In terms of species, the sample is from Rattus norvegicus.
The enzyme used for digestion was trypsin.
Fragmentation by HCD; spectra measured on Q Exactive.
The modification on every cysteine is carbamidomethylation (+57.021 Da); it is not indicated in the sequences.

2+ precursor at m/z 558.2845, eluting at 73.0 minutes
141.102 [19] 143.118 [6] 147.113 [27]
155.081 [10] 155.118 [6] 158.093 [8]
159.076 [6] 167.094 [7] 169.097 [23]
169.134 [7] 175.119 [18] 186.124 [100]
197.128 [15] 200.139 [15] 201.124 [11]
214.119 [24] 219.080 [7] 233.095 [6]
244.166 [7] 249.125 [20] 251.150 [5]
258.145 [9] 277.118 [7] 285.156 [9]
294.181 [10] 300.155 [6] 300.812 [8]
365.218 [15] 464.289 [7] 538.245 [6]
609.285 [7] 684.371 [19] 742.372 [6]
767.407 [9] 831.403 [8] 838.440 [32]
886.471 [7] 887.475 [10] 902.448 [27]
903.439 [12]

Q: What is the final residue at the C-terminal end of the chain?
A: Lysine (K).

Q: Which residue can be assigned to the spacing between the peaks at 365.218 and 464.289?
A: A difference of 99.071 is observed; it matches valine (V), residue mass 99.068.

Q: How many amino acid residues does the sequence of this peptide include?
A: Residue count: 10.

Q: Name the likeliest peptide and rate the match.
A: NVAM[+15.9949]GYVAFK
Certainty: fairly confident, 90%

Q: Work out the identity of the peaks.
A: y1 = 147.113; a2 = 186.124; b2 = 214.119; int. AM[+15.9949] = 219.080; b3 = 285.156; y2 = 294.181; y3 = 365.218; y4 = 464.289; y6 = 684.371; y7-CH4SO = 767.407; y7 = 831.403; y8-CH4SO = 838.440; y8 = 902.448

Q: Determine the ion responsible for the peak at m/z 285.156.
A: The peak at m/z 285.156 comes from b3, that is, the first 3 residues (NVA), charge 1+.

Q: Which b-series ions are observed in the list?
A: b2 and b3.

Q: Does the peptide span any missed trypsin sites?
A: No.

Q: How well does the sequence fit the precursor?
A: We calculate m/z 558.2813, so the error is +5.7 ppm.